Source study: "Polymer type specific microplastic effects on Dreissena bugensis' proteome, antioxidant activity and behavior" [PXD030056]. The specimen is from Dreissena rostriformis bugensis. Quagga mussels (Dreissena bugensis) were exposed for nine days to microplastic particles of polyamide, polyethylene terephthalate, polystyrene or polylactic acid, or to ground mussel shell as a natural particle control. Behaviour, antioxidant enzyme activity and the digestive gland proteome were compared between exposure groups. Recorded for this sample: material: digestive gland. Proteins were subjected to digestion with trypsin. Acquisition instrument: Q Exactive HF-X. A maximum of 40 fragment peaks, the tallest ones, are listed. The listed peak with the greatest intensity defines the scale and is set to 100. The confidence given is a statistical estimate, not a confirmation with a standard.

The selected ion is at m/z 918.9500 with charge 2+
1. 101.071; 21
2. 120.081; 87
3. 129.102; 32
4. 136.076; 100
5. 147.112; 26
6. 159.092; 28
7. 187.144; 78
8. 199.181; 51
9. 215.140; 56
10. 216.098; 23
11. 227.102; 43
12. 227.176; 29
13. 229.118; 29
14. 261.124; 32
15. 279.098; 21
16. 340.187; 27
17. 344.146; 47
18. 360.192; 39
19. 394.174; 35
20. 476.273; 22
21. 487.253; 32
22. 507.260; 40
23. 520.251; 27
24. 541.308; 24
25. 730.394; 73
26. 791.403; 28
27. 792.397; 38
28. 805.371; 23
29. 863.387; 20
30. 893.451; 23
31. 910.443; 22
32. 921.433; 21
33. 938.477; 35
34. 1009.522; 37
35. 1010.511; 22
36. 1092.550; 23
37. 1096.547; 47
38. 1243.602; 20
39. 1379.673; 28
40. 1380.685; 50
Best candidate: TLYDTFSAFGNILSC[Carbamidomethyl]K
Match confidence: very strong, 99%
Modifications: carbamidomethylation on C15
Mass error: +4.9 ppm
Bonds covered: 9 of 15
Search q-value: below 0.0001
Observed mass: 1835.885 Da
Residues whose order the peaks leave open: T1-L2, Y3-T5, G10-I12, S14-C15
Fragment matches:
y1 147.112
y3 394.174
y4 507.260
y7 791.403
y8 938.477
y9 1009.522
y10 1096.547
y11 1243.602
b2 215.140
y1-H2O 129.102
y8-NH3 921.433
b3-H2O 360.192
a2 187.144
prec-NH3²⁺ 910.443
internal IL-CO 199.181
internal IL 227.176
internal YD 279.098
imm. F 120.081
imm. Y 136.076